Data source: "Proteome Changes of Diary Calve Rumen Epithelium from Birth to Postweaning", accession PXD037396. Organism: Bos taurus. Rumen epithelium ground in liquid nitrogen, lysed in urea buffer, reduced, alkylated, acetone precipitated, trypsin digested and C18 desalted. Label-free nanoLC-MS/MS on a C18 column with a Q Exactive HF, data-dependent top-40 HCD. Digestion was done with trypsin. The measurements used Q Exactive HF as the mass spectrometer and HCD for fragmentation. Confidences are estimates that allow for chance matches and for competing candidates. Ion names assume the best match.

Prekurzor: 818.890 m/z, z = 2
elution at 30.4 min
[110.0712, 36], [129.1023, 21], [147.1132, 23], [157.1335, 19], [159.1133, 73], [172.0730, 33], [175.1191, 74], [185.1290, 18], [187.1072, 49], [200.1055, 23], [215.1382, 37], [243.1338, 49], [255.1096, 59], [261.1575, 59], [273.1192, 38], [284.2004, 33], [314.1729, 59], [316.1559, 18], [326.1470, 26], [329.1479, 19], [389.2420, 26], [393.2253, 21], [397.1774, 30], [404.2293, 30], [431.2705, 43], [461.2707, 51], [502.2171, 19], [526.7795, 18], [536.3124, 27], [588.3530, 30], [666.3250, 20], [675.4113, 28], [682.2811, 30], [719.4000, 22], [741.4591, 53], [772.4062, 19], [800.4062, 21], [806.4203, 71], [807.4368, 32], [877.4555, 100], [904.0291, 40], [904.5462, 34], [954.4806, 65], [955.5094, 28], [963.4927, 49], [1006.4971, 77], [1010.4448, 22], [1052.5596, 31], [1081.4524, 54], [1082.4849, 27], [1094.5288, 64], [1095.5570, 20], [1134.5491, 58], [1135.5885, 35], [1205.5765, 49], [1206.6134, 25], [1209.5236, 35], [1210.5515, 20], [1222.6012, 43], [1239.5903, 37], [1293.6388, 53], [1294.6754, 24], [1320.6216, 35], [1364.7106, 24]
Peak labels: 129.1023 y1-H2O | 147.1132 y1 | 172.0730 b2 | 255.1096 b3-H2O | 261.1575 y2 | 273.1192 b3 | 326.1470 b4-H2O | 393.2253 y7-H2O++ | 397.1774 b5-H2O | 461.2707 y4 | 675.4113 y6 | 963.4927 y8 | 1094.5288 y9 | 1205.5765 y10-NH3 | 1222.6012 y10 | 1293.6388 y11
Call: GNTAAQMC(+57.02)QTLSLNK, probability 0.99
Modified residues: carbamidomethylation on C8; Monoisotopic mass: 1635.7709 Da; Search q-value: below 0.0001; Neutral mass: 1635.765 Da; Order taken from the database: G1-N2, C8-Q9, T10-L11, S12-L13